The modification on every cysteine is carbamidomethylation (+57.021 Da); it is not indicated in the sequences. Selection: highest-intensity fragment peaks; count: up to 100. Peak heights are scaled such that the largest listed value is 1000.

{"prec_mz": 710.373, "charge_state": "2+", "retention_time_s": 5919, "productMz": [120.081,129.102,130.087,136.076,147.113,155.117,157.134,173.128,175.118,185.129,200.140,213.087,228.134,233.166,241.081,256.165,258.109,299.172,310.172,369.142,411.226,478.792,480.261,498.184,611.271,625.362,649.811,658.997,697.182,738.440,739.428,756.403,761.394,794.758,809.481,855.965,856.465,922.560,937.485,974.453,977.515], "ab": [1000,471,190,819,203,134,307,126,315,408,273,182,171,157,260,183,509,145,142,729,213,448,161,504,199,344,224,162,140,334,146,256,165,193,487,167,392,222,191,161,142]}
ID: [Gln->pyro-Glu]-QEQELALTITYK (confidence 0.99)
Backbone bonds with an ion: 9 of 11; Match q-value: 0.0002; Order taken from the database: Q1-E2, T8-I9
Matched peaks: 147.113 -> y1, 310.172 -> y2, 411.226 -> y3, 625.362 -> y5, 738.440 -> y6, 809.481 -> y7, 922.560 -> y8, 241.081 -> b2, 369.142 -> b3, 498.184 -> b4, 611.271 -> b5, 129.102 -> y1-H2O, 130.087 -> y1-NH3, 213.087 -> a2, 157.134 -> int(LA-CO), 185.129 -> int(LA), 258.109 -> int(EQ), 136.076 -> imm(Y)

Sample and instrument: Digestion: trypsin. Recorded on Q Exactive HF.